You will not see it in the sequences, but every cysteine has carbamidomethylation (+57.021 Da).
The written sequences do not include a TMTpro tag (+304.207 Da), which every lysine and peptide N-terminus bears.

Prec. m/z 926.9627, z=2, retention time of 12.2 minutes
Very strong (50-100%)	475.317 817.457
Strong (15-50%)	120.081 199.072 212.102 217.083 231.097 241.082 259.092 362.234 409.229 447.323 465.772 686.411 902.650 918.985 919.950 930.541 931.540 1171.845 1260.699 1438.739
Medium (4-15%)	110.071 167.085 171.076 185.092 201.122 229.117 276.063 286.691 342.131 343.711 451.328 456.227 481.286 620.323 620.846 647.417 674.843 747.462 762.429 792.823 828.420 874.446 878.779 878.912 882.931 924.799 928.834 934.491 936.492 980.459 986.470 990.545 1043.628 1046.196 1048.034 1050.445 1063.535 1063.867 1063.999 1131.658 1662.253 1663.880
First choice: GIPNMLLSEEETES [very likely]
Mods: only the fixed ones
Calculated monoisotopic mass: 1851.9097 Da
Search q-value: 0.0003
Protein: Multifunctional methyltransferase subunit TRM112-like protein (TRMT112, Q9UI30)
Protein's organism: Homo sapiens
Observed mass: 1851.911 Da
Peaks accounted for: 362.234 is b1, 475.317 is b2, 686.411 is b4, 817.457 is b5, 930.541 is b6, 1043.628 is b7, 217.083 is y2-18, 447.323 is a2, 456.227 is int IPNM

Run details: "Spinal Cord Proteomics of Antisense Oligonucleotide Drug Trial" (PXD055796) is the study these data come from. The sample material stems from Homo sapiens. Digestion of the proteins employed trypsin. Data were collected with HCD fragmentation on Orbitrap Astral.